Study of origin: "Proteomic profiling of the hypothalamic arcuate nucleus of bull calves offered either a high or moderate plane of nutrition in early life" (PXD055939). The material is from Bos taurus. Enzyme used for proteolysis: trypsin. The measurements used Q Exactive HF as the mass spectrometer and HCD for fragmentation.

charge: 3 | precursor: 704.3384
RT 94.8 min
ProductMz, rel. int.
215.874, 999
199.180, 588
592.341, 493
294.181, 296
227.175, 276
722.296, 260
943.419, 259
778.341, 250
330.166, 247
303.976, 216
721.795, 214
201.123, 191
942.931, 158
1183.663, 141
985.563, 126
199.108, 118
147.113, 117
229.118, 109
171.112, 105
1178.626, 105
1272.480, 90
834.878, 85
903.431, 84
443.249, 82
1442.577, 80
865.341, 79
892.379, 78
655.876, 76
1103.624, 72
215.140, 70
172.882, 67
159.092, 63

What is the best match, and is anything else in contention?
LLTDILGIEDYHGDM[+15.9949]DFK [high, 99%]

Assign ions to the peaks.
147.113 y1
199.180 a2
227.175 b2
294.181 y2
330.166 LTD internal
443.249 b4
721.795 y12++
722.296 y12++ M+1
778.341 y13++
834.878 y14++
865.341 y7
892.379 y15++
942.931 y16++
1272.480 y10
1442.577 y12

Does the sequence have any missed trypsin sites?
The peptide contains none.

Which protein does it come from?
Polyribonucleotide nucleotidyltransferase 1, mitochondrial (PNPT1, A0AAA9T7E7), residues 516 to 533.

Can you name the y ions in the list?
y1, y2, y7, y10, y12, y13, y14, y15 and y16.